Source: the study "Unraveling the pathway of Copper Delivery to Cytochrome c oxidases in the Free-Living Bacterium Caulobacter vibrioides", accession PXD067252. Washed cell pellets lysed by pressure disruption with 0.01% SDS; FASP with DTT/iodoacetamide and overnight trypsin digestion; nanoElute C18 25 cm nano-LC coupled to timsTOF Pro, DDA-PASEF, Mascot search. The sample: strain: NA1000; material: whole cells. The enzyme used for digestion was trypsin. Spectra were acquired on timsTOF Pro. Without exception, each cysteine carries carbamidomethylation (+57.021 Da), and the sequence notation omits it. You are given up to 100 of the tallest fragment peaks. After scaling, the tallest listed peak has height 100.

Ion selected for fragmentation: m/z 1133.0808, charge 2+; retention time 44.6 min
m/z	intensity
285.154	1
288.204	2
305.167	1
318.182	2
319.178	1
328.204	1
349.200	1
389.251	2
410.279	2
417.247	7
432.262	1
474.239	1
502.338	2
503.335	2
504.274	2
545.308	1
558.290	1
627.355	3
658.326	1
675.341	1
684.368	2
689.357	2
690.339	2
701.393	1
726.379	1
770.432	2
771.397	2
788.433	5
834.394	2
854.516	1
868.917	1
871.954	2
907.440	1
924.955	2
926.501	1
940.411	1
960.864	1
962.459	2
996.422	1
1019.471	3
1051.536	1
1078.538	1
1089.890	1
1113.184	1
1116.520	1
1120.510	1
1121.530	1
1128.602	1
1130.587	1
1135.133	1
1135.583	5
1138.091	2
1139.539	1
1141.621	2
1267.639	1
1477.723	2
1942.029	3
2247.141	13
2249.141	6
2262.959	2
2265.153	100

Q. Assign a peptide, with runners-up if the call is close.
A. FGIVLNGSPLFTGGAGSGESEIR (0.99)

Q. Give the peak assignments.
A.
mz,ion
285.154,int LNG
288.204,y2
318.182,b3
389.251,a4
417.247,b4
504.274,y4
627.355,b6-NH3
684.368,b7-NH3
690.339,y6
701.393,b7
770.432,b8-H2O
771.397,b8-NH3
788.433,b8
834.394,y8
924.955,y19++
962.459,y10
1019.471,y11
1120.510,y12
1128.602,b11-NH3
1477.723,y15
2265.153,p

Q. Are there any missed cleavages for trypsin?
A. No site was missed.

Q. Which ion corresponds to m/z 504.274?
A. The m/z 504.274 peak is y4, meaning the last 4 residues (SEIR), charge 1+.

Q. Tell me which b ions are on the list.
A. b3, b4, b7 and b8.

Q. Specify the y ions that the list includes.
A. y2, y4, y6, y8, y10, y11, y12, y15 and y19.